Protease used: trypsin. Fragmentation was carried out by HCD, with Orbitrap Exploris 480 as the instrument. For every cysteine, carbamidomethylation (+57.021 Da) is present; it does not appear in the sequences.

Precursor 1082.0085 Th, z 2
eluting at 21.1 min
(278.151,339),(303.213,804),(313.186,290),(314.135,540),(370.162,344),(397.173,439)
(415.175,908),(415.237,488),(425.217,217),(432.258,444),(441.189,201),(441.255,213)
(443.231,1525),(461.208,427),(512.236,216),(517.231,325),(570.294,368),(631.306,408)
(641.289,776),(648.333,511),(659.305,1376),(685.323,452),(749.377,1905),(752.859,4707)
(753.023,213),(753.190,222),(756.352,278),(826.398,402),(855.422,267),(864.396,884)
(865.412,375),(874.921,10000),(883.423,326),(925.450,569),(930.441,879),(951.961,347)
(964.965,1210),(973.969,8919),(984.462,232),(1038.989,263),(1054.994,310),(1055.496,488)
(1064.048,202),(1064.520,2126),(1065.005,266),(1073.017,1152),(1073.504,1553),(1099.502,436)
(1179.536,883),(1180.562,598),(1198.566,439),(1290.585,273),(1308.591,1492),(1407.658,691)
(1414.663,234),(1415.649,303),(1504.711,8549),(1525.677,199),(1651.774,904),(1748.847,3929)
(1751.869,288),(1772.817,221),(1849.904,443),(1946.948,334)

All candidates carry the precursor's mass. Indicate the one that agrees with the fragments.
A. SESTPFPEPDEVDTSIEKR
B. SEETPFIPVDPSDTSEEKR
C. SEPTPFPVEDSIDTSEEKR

Candidate C. Compare the matched b and y ions: 5 for A, 8 for B and 28 for C.

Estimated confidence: 0.99
Explained peaks:
- 874.921: y15++
- 973.969: y17++
- 1504.711: y13+
- 752.859: y13++
- 1748.847: y15+
- 1064.520: y9+
- 749.377: y6+
- 1073.504: parent-NH3++
- 443.231: internal-PTPF
- 1308.591: y11+
- 659.305: b6+
- 964.965: y17-H2O++
- 1073.017: parent-H2O++
- 415.175: b4+
- 1651.774: y14+
- 864.396: y7+
- 1179.536: y10+
- 303.213: y2+
- 641.289: b6-H2O+
- 1407.658: y12+
- 925.450: y16++
- 314.135: b3+
- 648.333: y5+
- 415.237: y3-NH3+
- 685.323: internal-PFPVED
- 432.258: y3+
- 1849.904: y16+
- 397.173: b4-H2O+
- 1099.502: b10+
- 631.306: y5-NH3+
- 826.398: y14++
- 570.294: internal-PFPVE
- 1946.948: y17+
- 756.352: b7+
- 1290.585: y11-H2O+
- 855.422: b8+
- 1414.663: b13+
- 984.462: b9+
- 512.236: b5+